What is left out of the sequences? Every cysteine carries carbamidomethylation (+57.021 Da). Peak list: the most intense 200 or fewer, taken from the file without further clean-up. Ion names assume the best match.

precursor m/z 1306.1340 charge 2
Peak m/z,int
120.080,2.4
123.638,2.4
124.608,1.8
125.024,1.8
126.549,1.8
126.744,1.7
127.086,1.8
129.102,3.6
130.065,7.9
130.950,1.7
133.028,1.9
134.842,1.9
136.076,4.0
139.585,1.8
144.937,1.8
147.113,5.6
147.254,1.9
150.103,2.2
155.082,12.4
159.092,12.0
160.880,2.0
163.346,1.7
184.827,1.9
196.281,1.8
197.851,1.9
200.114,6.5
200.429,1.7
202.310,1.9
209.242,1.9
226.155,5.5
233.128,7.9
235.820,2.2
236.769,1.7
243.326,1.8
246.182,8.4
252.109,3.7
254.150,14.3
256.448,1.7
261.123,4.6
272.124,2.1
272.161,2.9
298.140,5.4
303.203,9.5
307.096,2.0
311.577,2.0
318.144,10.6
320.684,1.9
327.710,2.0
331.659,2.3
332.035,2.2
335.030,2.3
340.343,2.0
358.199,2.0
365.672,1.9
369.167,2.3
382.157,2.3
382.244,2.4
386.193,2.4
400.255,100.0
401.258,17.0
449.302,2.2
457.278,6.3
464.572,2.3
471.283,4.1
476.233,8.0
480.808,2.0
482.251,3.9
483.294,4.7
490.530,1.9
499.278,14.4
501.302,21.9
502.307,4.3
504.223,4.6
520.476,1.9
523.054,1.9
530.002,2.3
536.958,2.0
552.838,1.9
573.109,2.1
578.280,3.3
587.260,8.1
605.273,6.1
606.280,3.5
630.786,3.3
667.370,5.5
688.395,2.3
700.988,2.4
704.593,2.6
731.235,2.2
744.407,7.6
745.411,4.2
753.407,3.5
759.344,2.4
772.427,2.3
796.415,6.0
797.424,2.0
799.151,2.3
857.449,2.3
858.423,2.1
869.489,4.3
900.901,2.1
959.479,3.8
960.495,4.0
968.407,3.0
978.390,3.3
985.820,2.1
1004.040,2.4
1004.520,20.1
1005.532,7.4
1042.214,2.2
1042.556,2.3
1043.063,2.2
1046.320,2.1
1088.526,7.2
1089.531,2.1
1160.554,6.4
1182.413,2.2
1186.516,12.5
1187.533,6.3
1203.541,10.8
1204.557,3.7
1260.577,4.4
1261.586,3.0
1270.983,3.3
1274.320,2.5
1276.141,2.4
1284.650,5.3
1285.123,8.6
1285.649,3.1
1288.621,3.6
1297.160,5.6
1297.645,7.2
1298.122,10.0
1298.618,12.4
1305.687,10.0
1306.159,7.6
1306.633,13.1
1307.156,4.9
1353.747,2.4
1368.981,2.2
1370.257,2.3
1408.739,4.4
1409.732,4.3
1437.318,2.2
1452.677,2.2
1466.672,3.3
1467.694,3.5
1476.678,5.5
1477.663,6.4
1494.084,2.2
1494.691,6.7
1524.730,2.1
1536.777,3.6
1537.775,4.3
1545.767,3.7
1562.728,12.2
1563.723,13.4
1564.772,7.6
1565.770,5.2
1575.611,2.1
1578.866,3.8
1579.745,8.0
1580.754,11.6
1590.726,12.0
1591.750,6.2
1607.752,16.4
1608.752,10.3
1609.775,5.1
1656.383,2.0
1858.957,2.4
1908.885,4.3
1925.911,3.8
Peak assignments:
mz,ion
147.11,y1+ +K
246.18,y2+ +V
303.20,y3+ +G
400.26,y4+ +P
501.30,y5+ +T
744.41,y7+ +GW
1004.52,y9+ +PY
1408.74,y13+
200.11,b1+ +[Carbamyl]-R
386.19,b2+ +W
499.28,b3+ +L
667.37,b5+ +PA
796.42,b6+ +E
959.48,b7+ +Y
1088.53,b8+ +E
1203.54,b9+ +D
1260.58,b10+ +G
1494.69,b12+ +FS
1607.75,b13+ +L
129.10,y1-H2O+
382.24,y4-H2O+
483.29,y5-H2O+
369.17,b2-NH3+
482.25,b3-NH3+
1186.52,b9-NH3+
1476.68,b12-H2O+
1477.66,b12-NH3+
1590.73,b13-NH3+
358.20,a2+
471.28,a3+
1466.67,a12+
1297.65,parent-NH3++
127.09,int(PG-CO)
155.08,int(PG)
233.13,int(PY-CO)
254.15,int(PGV)
261.12,int(PY)
298.14,int(PAE)
318.14,int(PYG)
504.22,int(PYGW)
605.27,int(PYGWT)
120.08,imm. F
136.08,imm. Y
159.09,imm. W
401.26,y4+ isotope
502.31,y5+ isotope
606.28,int(PYGWT) isotope
745.41,y7+ isotope
797.42,b6+ isotope
1005.53,y9+ isotope
1089.53,b8+ isotope
1261.59,b10+ isotope
1409.73,y13+ isotope
1608.75,b13+ isotope
Likeliest peptide: [Carbamyl]-RWLPAEYEDGFSLPYGWTPGVK
How sure: 99%
Formula: C124H171N29O34 | Error: -0.3 ppm | Matched intensity: 53% | Backbone bonds with an ion: 17 of 21 | Source protein: Myeloperoxidase (MPO, P05164) | Taxon: Homo sapiens | Measured neutral mass: 2610.253 Da

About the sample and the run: Sampled organism(s): Homo sapiens. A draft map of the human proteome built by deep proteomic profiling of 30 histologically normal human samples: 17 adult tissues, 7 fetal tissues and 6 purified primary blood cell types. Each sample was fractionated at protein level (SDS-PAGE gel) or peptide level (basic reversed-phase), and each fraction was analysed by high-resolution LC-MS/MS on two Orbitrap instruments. Sample details: clinical group: histologically normal; time: adult; material: monocytes; extract: basic reversed-phase peptide fractionation; method: basic reversed-phase fractionation, LTQ Orbitrap Elite; fraction: 02. Fragmented by HCD.